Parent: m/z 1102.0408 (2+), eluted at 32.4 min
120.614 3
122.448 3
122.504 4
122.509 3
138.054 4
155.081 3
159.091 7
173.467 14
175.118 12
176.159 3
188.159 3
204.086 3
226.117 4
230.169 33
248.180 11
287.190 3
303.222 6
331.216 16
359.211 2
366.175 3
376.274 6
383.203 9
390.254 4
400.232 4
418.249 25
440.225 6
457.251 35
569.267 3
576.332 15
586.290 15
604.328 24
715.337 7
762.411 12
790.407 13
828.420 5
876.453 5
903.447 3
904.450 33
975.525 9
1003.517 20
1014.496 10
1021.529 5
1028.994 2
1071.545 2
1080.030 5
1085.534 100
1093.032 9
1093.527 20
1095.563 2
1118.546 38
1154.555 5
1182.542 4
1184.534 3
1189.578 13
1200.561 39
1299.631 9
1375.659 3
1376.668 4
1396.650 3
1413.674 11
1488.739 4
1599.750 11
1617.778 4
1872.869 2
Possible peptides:
* [+229.1629]-TSWWNVN[+0.9840]AWIEEGPQR (99%)
Modifications: a TMT 6/10/11-plex tag on the N-terminus and deamidation on N7 | Theoretical neutral mass: 2202.0697 Da | Precursor error: -1.2 ppm | Neutral mass: 2202.067 Da | Order not fixed by the main ion series: P14-Q15
Ions assigned: 175.118 [y1 +R]; 400.232 [y3 +PQ]; 457.251 [y4 +G]; 586.290 [y5 +E]; 715.337 [y6 +E]; 828.420 [y7 +I]; 1014.496 [y8 +W]; 1085.534 [y9 +A]; 1200.561 [y10 +N[+0.9840]]; 1299.631 [y11 +V]; 1413.674 [y12 +N]; 1599.750 [y13 +W]; 1872.869 [y15 +SW]; 331.216 [b1 +[+229.1629]-T]; 418.249 [b2 +S]; 604.328 [b3 +W]; 790.407 [b4 +W]; 904.450 [b5 +N]; 1003.517 [b6 +V]; 1118.546 [b7 +N[+0.9840]]; 1189.578 [b8 +A]; 1375.659 [b9 +W]; 1488.739 [b10 +I]; 1617.778 [b11 +E]; 383.203 [y3-NH3]; 440.225 [y4-NH3]; 569.267 [y5-NH3]; 1182.542 [y10-H2O]; 1396.650 [y12-NH3]; 303.222 [a1]; 390.254 [a2]; 576.332 [a3]; 762.411 [a4]; 876.453 [a5]; 975.525 [a6]; 1093.032 [parent-H2O^2]; 1093.527 [parent-NH3^2]; 155.081 [internal GP]; 226.117 [internal PQ]; 159.091 [imm(W)]; 230.169 [tag ion]; 1376.668 [b9 iso1]

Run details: The origin of the sample is Thermochaetoides thermophila. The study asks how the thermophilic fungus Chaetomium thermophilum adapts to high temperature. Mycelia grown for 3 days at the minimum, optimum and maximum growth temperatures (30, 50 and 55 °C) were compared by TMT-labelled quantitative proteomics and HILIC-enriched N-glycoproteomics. The sample: strain: CGMCC 3.17990; material: mycelium; medium: CCM medium; time: 3 days growth; temperature: 30, 50 and 55 °C mixed in one TMT set; fraction: 17. The proteins were cleaved with trypsin. Mass spectrometer Q Exactive Plus, fragmentation HCD.